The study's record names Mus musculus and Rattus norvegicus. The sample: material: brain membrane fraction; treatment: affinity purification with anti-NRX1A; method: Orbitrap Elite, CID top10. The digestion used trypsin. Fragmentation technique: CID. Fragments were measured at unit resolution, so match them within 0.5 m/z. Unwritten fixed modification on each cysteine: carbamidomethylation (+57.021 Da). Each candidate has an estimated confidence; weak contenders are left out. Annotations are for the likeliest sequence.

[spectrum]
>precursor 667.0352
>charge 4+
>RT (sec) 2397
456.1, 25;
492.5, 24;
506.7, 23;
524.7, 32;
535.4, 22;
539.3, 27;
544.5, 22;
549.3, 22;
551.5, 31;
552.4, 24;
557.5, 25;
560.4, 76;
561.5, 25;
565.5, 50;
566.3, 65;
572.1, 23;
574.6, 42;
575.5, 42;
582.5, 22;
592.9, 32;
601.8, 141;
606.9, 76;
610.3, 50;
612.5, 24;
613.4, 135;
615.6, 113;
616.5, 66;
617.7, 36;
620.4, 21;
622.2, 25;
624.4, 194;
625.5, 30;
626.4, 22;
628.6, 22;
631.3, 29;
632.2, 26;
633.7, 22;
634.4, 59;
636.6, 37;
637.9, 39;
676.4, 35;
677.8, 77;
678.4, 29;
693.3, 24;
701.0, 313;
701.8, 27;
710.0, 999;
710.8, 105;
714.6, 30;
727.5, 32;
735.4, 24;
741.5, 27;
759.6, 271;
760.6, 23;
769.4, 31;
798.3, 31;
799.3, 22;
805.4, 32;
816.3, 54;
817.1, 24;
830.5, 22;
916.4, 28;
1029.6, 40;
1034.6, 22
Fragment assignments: y13^2 (710.0), y13-H2O^2 or y19-H2O^3 (701.0), y14^2 (759.6), b11^2 (624.4), b6 (676.4), b7 (805.4), y7 (798.3)
Best candidate: GKDCSQEDNNVEGLAHLM[Oxidation]M[Oxidation]GDQGK
Assignment confidence: 99%
Close rivals: none close
Modifications: oxidation on M18 and oxidation on M19; Elemental formula: C104H169N33O43S3; Theoretical neutral mass: 2664.1214 Da; Precursor mass error: -3.6 ppm; Intensity explained: 45%; Bonds covered: 5 of 23; Observed mass: 2664.112 Da